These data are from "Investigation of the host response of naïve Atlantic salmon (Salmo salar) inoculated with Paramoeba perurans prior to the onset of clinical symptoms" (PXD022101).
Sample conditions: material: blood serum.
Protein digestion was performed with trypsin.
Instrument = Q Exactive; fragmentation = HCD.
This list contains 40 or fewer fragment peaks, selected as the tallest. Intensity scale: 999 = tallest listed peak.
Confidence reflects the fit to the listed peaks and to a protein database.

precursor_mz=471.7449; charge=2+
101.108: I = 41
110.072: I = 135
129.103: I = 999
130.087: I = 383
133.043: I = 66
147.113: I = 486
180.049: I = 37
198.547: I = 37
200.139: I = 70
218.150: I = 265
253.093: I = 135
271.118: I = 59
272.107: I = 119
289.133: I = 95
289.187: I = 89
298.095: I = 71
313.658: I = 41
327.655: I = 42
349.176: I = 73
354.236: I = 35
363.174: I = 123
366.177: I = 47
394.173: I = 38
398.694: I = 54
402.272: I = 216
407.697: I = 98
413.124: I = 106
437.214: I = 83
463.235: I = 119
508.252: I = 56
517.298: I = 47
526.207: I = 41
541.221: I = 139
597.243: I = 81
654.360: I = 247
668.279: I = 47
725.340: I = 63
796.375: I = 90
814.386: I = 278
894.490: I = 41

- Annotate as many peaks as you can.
  147.113 = y1+ +K, 218.150 = y2+ +A, 289.187 = y3+ +A, 402.272 = y4+ +L, 517.298 = y5+ +D, 654.360 = y6+ +H, 814.386 = y7+ +C(+57.02), 407.697 = y7++, 289.133 = b2+ +KC(+57.02), 541.221 = b4+ +HD, 327.655 = b5++ +L, 725.340 = b6+ +A, 363.174 = b6++, 796.375 = b7+ +A, 398.694 = b7++, 129.103 = y1-H2O+, 130.087 = y1-NH3+, 200.139 = y2-H2O+, 271.118 = b2-H2O+, 272.107 = b2-NH3+, 101.108 = a1+, 463.235 = p-NH3++, 253.093 = internal-HD, 298.095 = internal-C(+57.02)H, 366.177 = internal-HDL, 413.124 = internal-C(+57.02)HD, 437.214 = internal-HDLA, 526.207 = internal-C(+57.02)HDL, 110.072 = immonium H, 133.043 = immonium C(cam)

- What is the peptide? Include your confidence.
    KC(+57.02)HDLAAK, near certain, 99%

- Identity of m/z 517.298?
  The identity of the m/z 517.298 peak is y5+: the last 5 residues (DLAAK), charge 1+.

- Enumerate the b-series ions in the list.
  b2, b4, b5, b6 and b7.

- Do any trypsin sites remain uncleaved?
  1 in total, after K1.

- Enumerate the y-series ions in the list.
  y1, y2, y3, y4, y5, y6 and y7.